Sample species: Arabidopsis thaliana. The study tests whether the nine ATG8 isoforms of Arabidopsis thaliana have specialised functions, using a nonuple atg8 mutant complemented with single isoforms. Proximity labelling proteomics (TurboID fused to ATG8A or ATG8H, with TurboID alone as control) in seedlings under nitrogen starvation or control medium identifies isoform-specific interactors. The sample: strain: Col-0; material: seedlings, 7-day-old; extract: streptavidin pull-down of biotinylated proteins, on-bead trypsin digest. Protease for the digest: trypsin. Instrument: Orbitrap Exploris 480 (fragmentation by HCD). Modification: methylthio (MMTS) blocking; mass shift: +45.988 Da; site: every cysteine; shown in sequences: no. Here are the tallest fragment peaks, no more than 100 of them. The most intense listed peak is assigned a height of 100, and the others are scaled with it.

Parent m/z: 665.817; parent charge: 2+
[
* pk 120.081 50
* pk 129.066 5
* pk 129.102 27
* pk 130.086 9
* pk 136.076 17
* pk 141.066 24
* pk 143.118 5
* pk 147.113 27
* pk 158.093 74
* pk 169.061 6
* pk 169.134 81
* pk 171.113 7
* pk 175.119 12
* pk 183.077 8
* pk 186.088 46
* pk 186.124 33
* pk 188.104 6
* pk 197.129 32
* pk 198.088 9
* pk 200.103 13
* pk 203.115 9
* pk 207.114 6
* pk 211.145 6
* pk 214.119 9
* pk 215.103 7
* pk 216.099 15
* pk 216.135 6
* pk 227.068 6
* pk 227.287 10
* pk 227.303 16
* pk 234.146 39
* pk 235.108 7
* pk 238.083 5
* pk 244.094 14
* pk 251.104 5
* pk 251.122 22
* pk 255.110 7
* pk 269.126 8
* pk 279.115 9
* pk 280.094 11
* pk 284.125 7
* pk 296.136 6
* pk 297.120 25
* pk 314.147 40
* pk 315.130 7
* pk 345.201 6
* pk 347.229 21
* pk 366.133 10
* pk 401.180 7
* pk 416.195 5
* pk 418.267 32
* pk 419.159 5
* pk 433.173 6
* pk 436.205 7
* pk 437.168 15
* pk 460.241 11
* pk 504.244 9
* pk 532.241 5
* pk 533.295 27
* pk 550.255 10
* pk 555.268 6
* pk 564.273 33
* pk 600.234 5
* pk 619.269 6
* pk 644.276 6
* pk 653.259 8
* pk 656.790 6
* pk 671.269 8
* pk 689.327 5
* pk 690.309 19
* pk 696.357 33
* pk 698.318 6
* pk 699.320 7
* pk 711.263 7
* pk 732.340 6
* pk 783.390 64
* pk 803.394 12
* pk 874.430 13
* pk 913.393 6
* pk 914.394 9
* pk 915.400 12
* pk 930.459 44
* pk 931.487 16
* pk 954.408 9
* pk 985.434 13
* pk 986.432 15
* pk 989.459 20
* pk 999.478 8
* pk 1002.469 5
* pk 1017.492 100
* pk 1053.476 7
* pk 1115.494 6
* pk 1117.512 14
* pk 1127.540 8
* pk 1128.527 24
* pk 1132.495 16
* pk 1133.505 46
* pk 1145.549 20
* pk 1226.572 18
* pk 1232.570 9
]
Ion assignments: 120.081 immonium F, 129.102 y1-H2O, 130.086 y1-NH3, 136.076 immonium Y, 147.113 y1, 158.093 a2, 169.061 b2-NH3, 186.088 b2, 188.104 internal QS-CO, 198.088 internal QS-H2O, 200.103 internal AQ, 207.114 internal SF-CO, 216.099 internal QS, 216.135 y2-H2O, 234.146 y2, 235.108 internal SF, 251.104 internal SY, 296.136 b3-H2O, 297.120 b3-NH3, 314.147 b3, 347.229 y3, 366.133 internal SYD, 401.180 b4, 418.267 y4, 437.168 internal SYDA, 533.295 y5, 564.273 y10-H2O 2+, 696.357 y6, 783.390 y7, 930.459 y8, 999.478 y9-H2O, 1017.492 y9, 1127.540 y10-H2O, 1128.527 y10-NH3, 1145.549 y10
Proposed peptides:
1. NAQSFSYDALSK 99%
Theoretical neutral mass: 1329.6201 Da
Backbone bonds with an ion: 10 of 11
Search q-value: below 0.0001
Residues the ladder does not order: N1-A2